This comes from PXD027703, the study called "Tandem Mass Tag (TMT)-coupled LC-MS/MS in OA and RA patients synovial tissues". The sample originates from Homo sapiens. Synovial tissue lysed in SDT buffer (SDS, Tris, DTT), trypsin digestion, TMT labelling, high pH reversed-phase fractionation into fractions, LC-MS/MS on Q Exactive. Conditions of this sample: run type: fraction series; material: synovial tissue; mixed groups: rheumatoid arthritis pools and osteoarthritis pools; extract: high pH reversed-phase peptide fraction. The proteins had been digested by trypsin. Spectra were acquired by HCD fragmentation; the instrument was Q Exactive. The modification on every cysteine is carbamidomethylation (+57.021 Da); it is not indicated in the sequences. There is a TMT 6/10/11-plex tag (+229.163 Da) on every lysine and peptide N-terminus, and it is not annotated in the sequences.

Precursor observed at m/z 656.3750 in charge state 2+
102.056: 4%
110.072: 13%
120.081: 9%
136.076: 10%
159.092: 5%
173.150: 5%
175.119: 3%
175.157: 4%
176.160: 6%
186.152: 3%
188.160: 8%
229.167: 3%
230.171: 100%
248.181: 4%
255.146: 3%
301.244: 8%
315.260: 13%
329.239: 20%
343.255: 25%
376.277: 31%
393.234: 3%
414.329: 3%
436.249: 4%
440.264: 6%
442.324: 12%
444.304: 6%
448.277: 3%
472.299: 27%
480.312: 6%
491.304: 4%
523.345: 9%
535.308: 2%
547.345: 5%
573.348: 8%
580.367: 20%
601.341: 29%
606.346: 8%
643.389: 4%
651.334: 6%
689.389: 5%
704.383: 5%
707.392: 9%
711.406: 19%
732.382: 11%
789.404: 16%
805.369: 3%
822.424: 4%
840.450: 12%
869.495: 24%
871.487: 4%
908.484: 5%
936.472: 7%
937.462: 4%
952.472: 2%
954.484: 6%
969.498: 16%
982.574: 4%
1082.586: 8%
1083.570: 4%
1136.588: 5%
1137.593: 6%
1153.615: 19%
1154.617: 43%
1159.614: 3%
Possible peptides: {"LEEMGFK": 0.99}
Molecular formula: C54[13C]8H100N10[15N]2O16S; Precursor mass error: +3.4 ppm; Matched intensity: 54%; Bonds covered: 6 of 6; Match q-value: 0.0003; Order not shown by the fragments: none
Ion assignments:
m/z 376.277: y1
m/z 523.345: y2
m/z 580.367: y3
m/z 711.406: y4
m/z 840.450: y5
m/z 969.498: y6
m/z 343.255: b1
m/z 472.299: b2
m/z 601.341: b3
m/z 732.382: b4
m/z 789.404: b5
m/z 936.472: b6
m/z 952.472: y6-NH3
m/z 315.260: a1
m/z 444.304: a2
m/z 573.348: a3
m/z 704.383: a4
m/z 102.056: E immonium
m/z 120.081: F immonium
m/z 230.171: whole tag